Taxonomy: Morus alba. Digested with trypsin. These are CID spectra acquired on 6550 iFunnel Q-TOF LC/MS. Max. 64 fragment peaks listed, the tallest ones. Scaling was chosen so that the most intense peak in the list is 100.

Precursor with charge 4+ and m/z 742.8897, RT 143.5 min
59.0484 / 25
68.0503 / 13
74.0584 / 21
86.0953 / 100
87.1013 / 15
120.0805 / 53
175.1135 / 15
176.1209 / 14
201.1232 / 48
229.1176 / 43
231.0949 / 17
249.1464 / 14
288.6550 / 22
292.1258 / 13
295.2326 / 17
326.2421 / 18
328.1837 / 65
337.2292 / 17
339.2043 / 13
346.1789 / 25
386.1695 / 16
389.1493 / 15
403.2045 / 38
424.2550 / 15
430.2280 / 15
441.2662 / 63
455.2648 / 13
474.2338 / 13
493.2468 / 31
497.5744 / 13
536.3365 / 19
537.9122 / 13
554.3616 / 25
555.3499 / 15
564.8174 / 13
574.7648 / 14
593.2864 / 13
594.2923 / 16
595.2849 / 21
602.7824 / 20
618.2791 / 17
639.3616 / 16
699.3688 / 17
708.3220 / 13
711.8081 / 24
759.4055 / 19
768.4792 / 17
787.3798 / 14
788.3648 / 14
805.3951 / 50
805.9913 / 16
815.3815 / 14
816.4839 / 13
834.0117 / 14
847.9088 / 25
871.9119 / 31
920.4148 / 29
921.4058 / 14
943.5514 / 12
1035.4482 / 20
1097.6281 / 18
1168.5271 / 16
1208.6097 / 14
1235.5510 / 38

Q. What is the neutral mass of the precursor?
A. (m/z − 1.00728) × 4 = 2967.530 Da.

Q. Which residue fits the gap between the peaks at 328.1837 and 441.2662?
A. Difference 113.0825, in line with leucine or isoleucine (L/I) (residue mass 113.0841).

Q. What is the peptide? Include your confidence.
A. DLVLLLFETALLTSGFSLDDPNTFGNR
How sure: secure

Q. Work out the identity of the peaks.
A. imm. T 74.0584 | imm. L/I 86.0953 | imm. F 120.0805 | a2+ 201.1232 | b2+ 229.1176 | int. ET 231.0949 | int. SGF 292.1258 | int. LVL 326.2421 | b3+ 328.1837 | y3+ 346.1789 | y7++ 403.2045 | b4+ 441.2662 | y4+ 493.2468 | b5-H2O+ 536.3365 | y10++ 574.7648 | y5+ 594.2923 | y11++ 618.2791 | y6+ 708.3220 | y13-NH3++ 711.8081 | y7-H2O+ 787.3798 | y7-NH3+ 788.3648 | y7+ 805.3951 | y8+ 920.4148 | b8+ 943.5514 | y9+ 1035.4482 | b10-H2O+ 1097.6281 | y11+ 1235.5510

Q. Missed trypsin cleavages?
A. It has none.

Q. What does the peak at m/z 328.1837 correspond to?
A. m/z 328.1837 represents b3+, namely the first 3 residues (DLV), charge 1+.

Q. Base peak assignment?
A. m/z 86.0953, ion imm. L/I, the immonium ion of leucine or isoleucine.